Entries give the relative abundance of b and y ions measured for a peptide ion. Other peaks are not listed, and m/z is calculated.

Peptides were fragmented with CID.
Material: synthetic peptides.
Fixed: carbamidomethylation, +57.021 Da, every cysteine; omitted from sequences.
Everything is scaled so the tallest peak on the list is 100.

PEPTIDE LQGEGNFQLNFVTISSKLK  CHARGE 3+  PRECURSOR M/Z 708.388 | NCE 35
242.150 4 b2
511.816 1 y9(2+)
562.356 1 y5
625.379 2 y11(2+)
675.440 1 y6
689.409 4 y12(2+)
762.943 2 y13(2+)
776.488 2 y7
819.964 2 y14(2+)
848.475 11 y15(2+)
875.556 2 y8
912.996 4 y16(2+)
932.484 4 b17(2+)
941.507 100 y17(2+)
989.026 1 b18(2+)
1005.536 2 y18(2+)

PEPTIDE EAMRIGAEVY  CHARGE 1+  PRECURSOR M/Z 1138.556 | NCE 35
488.229 14 b4
538.251 2 y5
601.313 4 b5
651.335 2 y6
658.334 4 b6
729.371 15 b7
807.436 7 y7
858.414 100 b8
938.476 8 y8
957.482 60 b9
1009.514 72 y9

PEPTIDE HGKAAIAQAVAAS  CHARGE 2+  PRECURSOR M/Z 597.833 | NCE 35
195.088 2 b2
248.124 2 y3
325.193 6 b7(2+)
347.193 3 y4
389.222 6 b8(2+)
394.220 3 b4
418.230 5 y5
424.741 29 b9(2+)
465.257 35 b5
474.275 64 b10(2+)
500.793 15 y11(2+)
509.793 100 b11(2+)
529.304 2 y12(2+)
545.312 88 b12(2+)
546.288 56 y6
578.341 21 b6
617.325 3 y7
649.378 26 b7
777.437 21 b8
848.474 19 b9
947.542 16 b10
1000.579 2 y11
1018.579 4 b11
1057.600 4 y12

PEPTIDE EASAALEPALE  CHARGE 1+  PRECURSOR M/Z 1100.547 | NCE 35
429.234 34 y4
430.193 2 b5
543.277 5 b6
558.277 10 y5
671.361 5 y6
672.320 57 b7
742.398 6 y7
769.373 3 b8
813.435 3 y8
840.410 21 b9
900.467 4 y9
953.494 100 b10
971.504 2 y10

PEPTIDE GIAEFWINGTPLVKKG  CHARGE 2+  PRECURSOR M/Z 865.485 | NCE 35
332.229 21 y3
457.277 4 y9(2+)
518.261 8 b5
544.382 4 y5
606.859 4 y11(2+)
641.434 50 y6
680.393 25 y12(2+)
704.340 29 b6
742.482 21 y7
744.914 42 y13(2+)
763.922 21 b14(2+)
780.433 46 y14(2+)
799.504 62 y8
817.424 21 b7
827.969 100 b15(2+)
836.975 25 y15(2+)
913.547 54 y9
931.467 8 b8
988.489 4 b9
1026.631 37 y10
1089.536 12 b10
1212.710 37 y11
1359.778 17 y12
1398.742 8 b13
1488.821 4 y13

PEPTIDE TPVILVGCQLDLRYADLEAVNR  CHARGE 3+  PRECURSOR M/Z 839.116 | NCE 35
298.176 4 b3
388.230 1 y3
411.260 7 b4
459.267 3 y4
524.344 8 b5
525.764 3 y9(2+)
588.310 3 y5
603.815 6 y10(2+)
623.413 10 b6
660.357 22 y11(2+)
680.434 4 b7
701.394 10 y6
717.870 7 y12(2+)
733.413 6 b13(2+)
774.412 5 y13(2+)
814.945 5 b14(2+)
816.421 8 y7
850.464 1 b15(2+)
887.458 4 y8
907.977 7 b16(2+)
918.457 17 y15(2+)
946.968 100 y16(2+)
964.519 3 b17(2+)
968.523 2 b9
996.502 61 y17(2+)
1029.040 4 b18(2+)
1050.521 4 y9
1053.044 70 y18(2+)
1064.559 3 b19(2+)
1081.607 1 b10
1109.586 36 y19(2+)
1114.093 2 b20(2+)
1159.120 17 y20(2+)
1171.115 2 b21(2+)
1196.634 5 b11
1309.718 1 b12
1319.707 2 y11

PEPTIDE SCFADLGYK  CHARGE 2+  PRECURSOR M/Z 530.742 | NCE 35
248.070 24 b2
310.176 1 y2
367.198 4 y3
395.138 8 b3
466.175 3 b4
480.282 8 y4
487.226 8 y8(2+)
581.202 5 b5
595.309 8 y5
666.346 28 y6
694.286 2 b6
751.308 1 b7
813.414 100 y7
914.371 2 b8